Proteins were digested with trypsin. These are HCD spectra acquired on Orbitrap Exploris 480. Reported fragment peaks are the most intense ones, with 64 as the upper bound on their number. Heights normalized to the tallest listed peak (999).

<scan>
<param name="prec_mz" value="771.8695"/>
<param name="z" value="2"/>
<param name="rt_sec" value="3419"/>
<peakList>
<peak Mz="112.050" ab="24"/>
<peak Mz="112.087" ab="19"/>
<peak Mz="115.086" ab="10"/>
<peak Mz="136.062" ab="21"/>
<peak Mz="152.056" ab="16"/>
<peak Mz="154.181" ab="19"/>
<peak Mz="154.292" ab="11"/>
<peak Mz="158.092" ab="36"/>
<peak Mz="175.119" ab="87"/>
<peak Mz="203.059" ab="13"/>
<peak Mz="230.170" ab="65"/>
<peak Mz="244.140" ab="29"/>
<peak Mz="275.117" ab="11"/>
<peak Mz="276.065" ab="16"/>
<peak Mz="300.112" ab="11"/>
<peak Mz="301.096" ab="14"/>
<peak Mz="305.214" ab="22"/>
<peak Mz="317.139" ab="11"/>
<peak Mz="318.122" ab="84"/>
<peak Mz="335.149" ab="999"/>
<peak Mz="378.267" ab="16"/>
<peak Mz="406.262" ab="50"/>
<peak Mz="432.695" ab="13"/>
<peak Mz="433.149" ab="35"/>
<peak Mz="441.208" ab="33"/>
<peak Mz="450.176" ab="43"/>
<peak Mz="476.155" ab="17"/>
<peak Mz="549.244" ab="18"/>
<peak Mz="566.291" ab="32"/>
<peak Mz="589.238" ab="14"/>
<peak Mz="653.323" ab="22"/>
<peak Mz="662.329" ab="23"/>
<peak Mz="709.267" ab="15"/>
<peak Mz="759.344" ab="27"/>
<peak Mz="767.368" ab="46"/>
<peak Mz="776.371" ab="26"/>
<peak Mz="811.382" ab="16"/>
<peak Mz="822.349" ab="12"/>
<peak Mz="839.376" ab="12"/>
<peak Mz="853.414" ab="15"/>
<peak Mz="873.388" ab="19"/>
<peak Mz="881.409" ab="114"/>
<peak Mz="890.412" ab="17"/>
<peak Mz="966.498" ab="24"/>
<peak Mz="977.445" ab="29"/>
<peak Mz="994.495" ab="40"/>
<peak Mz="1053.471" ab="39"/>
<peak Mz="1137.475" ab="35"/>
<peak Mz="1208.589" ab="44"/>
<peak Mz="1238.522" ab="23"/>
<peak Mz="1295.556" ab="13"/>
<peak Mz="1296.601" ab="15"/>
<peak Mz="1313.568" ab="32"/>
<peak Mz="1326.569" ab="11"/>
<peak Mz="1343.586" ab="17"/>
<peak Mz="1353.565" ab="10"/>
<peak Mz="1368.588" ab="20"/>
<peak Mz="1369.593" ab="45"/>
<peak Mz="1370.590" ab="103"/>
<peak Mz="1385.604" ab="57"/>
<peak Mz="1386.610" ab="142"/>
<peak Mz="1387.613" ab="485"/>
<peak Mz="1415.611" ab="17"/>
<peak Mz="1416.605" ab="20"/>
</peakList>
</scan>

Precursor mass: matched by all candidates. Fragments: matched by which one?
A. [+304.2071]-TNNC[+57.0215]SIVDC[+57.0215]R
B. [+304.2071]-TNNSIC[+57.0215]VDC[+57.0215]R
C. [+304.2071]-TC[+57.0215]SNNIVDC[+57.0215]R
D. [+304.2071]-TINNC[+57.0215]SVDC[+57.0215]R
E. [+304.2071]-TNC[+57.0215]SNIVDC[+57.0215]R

C: [+304.2071]-TC[+57.0215]SNNIVDC[+57.0215]R. Compare the matched b and y ions: 10 for A, 10 for B, 16 for C, 8 for D and 12 for E.

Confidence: confident, 99%
Peaks accounted for: y(2) 335.149; b(5) 881.409; y(1) 175.119; y(2)-NH3 318.122; b(1) 406.262; b(4) 767.368; b(8) 1208.589; y(3) 450.176; b(6) 994.495; y(1)-NH3 158.092; y(3)-NH3 433.149; y(9) 1137.475; b(2) 566.291; y(8) 977.445; y(6)-NH3 759.344; y(6) 776.371; a(6) 966.498; y(5) 662.329; intact tag 305.214; b(3) 653.323; y(7)-NH3 873.388; imm. R-NH3 112.087; y(4) 549.244; y(7) 890.412; internal C[+57.0215]SNN 476.155; a(1) 378.267; internal DC[+57.0215] 276.065; a(5) 853.414; y(2)-H2O 317.139